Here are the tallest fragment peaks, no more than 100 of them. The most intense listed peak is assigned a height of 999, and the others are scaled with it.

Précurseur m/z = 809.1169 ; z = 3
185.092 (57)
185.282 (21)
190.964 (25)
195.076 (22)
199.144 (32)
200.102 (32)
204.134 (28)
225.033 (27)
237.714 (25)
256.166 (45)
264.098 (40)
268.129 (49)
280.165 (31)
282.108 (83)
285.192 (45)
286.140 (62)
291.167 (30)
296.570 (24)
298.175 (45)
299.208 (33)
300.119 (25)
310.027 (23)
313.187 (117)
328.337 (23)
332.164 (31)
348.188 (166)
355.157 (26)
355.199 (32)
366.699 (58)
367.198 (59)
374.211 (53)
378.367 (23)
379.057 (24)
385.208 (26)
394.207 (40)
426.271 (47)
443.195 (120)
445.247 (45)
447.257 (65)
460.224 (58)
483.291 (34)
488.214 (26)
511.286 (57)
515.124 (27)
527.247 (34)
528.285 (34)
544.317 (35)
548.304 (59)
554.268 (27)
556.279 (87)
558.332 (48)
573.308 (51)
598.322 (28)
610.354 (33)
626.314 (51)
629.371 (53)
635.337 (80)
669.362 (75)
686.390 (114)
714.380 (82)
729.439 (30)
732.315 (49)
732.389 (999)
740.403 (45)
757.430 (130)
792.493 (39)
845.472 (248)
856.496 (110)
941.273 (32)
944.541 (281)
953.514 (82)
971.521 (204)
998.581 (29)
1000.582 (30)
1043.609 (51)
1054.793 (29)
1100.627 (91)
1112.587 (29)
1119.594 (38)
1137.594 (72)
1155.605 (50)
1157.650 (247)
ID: QALM(+15.99)LLAVDPSLGGVVIPSTVGSGK
Conf.: 0.99
Alternative assignments: n/a
Modifications: oxidation on M4
Calculated monoisotopic mass: 2424.3298 Da
Precursor error: -0.4 ppm
Intensity explained: 79%
Backbone bonds with an ion: 21 of 24
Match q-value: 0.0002
Measured neutral mass: 2424.329 Da
Peak annotations: y2 204.134, y3 291.167, y4 348.188, y5 447.257, y6 548.304, y7 635.337, y8 732.389, y8++ 366.699, y9 845.472, y10 944.541, y11 1043.609, y12 1100.627, y13 1157.650, b2 200.102, b3 313.187, b4 460.224, b5 573.308, b6 686.390, b7 757.430, b8 856.496, b9 971.521, b11 1155.605, y8-H2O 714.380, b4-NH3 443.195, b5-NH3 556.279, b6-NH3 669.362, b7-NH3 740.403, b8-CH4SO 792.493, b9-H2O 953.514, b11-H2O 1137.594, a3 285.192, internal PS 185.092, internal VV 199.144, internal GVV 256.166, internal PSL-H2O 280.165, internal DPS-H2O 282.108, internal AVD 286.140, internal PSL 298.175, internal DPS 300.119, internal ALM(+15.99) 332.164, internal PSLG 355.199, internal LM(+15.99)L 374.211, internal PSTV 385.208, internal ALM(+15.99)L 445.247, internal PSLGGV 511.286

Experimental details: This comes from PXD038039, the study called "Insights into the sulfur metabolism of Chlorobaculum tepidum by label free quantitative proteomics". Sampled organism(s): Chlorobaculum tepidum TLS. Sample conditions: material: extracellular sulfur globules; time: 40 hours post incubation. Enzyme used for proteolysis: trypsin. Precursor fragmentation: HCD.